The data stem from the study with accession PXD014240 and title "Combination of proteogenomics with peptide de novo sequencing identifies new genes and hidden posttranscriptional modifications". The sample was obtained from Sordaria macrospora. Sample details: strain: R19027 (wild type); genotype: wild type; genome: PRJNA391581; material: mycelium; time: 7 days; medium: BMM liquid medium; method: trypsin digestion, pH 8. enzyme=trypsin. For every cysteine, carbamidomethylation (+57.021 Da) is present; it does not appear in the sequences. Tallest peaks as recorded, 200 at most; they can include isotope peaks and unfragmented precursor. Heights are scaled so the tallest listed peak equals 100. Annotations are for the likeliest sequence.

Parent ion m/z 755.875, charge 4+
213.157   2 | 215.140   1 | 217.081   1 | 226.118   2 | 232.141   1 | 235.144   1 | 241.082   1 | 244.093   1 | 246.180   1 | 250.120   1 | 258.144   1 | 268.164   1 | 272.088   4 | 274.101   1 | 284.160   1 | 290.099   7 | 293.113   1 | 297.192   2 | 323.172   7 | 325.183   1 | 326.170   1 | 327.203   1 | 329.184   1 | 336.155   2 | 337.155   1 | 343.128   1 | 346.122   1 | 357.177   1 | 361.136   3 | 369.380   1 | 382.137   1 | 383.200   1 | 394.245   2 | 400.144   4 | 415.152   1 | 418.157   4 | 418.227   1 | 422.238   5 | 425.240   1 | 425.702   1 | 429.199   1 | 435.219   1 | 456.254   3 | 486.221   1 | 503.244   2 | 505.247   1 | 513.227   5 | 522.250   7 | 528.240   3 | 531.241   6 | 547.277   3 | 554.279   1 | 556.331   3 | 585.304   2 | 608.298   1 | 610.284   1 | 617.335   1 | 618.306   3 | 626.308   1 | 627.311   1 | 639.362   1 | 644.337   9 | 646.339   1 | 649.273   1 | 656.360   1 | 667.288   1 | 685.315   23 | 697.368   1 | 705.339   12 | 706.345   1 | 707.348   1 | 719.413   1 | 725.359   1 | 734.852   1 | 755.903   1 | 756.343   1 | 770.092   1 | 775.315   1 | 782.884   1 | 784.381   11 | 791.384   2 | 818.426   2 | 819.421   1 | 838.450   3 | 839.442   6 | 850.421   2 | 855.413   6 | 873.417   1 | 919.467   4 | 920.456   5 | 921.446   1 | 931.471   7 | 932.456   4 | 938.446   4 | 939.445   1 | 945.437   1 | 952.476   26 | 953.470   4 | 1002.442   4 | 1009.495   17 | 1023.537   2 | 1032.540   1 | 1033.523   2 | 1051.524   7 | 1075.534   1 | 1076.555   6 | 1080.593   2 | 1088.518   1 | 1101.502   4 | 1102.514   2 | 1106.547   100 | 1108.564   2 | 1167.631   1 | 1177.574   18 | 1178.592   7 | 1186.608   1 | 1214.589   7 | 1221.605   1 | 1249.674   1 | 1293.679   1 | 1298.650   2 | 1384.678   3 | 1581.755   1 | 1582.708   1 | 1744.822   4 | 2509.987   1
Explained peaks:
213.157,internal-LV
226.118,internal-APG
244.093,internal-DAG
268.164,internal-VAP
272.088,b3-H2O
274.101,internal-SDA
290.099,b3
323.172,internal-APGP
327.203,internal-LVN
343.128,b4-H2O
357.177,internal-DAGI
361.136,b4
400.144,b5-H2O
418.157,b5
422.238,internal-PGPAV
435.219,y5
503.244,a6
505.247,y11++
513.227,b6-H2O
522.250,y6
531.241,b6
585.304,internal-PGPAVY
626.308,b7-H2O
627.311,b7-H2O isotope
644.337,b7
685.315,y7
725.359,b15-H2O++
782.884,b16-NH3++
784.381,y8
791.384,b16++
839.442,b9-H2O
855.413,y9
952.476,y10
1009.495,y11
1088.518,y12-H2O
1106.547,y12
1177.574,y13
1178.592,b12
1249.674,b13
1293.679,y26-NH3++
1581.755,b16
1744.822,b17
Call: SSDAGILVNIHAAMSNYVAPGPAVYSGGSSK [99%]
Molecular formula: C131H206N36O44S
Share of listed intensity explained: 66%
Bonds covered: 18 of 30
Protein match: lytic cellulose monooxygenase (C4-dehydrogenating) (SMACR_04518, A0A8S8ZR64)
Precursor neutral mass: 3019.471 Da